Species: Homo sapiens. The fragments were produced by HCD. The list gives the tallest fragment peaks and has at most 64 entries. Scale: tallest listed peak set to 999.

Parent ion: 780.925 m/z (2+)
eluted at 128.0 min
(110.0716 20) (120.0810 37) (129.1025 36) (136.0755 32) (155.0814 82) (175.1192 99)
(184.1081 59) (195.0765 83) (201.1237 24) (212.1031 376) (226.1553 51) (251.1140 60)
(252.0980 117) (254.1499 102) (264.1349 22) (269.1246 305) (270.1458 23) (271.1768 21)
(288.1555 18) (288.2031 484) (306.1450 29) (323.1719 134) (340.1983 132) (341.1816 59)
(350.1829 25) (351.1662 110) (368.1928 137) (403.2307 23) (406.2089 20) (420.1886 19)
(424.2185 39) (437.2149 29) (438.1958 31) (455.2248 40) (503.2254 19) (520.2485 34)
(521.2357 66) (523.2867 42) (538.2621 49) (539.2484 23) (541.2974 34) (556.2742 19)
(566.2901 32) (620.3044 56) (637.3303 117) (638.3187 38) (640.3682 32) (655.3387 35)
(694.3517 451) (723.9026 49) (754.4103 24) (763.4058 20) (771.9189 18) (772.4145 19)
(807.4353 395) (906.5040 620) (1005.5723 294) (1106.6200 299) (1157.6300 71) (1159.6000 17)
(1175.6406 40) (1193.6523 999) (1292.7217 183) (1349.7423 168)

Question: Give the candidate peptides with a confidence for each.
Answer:
  NPGVSTVVLGAYDLR 99%

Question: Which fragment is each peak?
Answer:
1193.65 → y11
906.50 → y8
288.20 → y2
694.35 → y6
807.44 → y7
212.10 → b2
269.12 → b3
1106.62 → y10
1005.57 → y9
1292.72 → y12
1349.74 → y13
368.19 → b4
340.20 → a4
637.33 → y5
252.10 → b3-NH3
351.17 → b4-NH3
254.15 → int(PGV)
175.12 → y1
195.08 → b2-NH3
155.08 → int(PG)
251.11 → b3-H2O
341.18 → int(PGVS)
184.11 → a2
620.30 → y5-NH3
723.90 → y14^2
538.26 → b6-H2O
1175.64 → y11-H2O
455.22 → b5
638.32 → b7-NH3
655.34 → b7
541.30 → int(PGVSTV)
136.08 → immonium Y
566.29 → y4
438.20 → b5-NH3
437.21 → b5-H2O
350.18 → b4-H2O
201.12 → int(TV)
754.41 → b8
270.15 → int(VST-H2O)
403.23 → y3
539.25 → b6-NH3
271.18 → y2-NH3
556.27 → b6
772.41 → precursor-NH3^2
771.92 → precursor-H2O^2
288.16 → int(VST)

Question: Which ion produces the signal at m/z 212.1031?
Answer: The signal at m/z 212.1031 is annotated b2: the first 2 residues (NP), charge 1+.

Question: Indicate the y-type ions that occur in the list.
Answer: y1, y2, y3, y4, y5, y6, y7, y8, y9, y10, y11, y12, y13 and y14.

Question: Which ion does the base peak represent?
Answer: That's y11 at m/z 1193.6523, in other words the last 11 residues (STVVLGAYDLR), charge 1+.

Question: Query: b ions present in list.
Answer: b2, b3, b4, b5, b6, b7 and b8.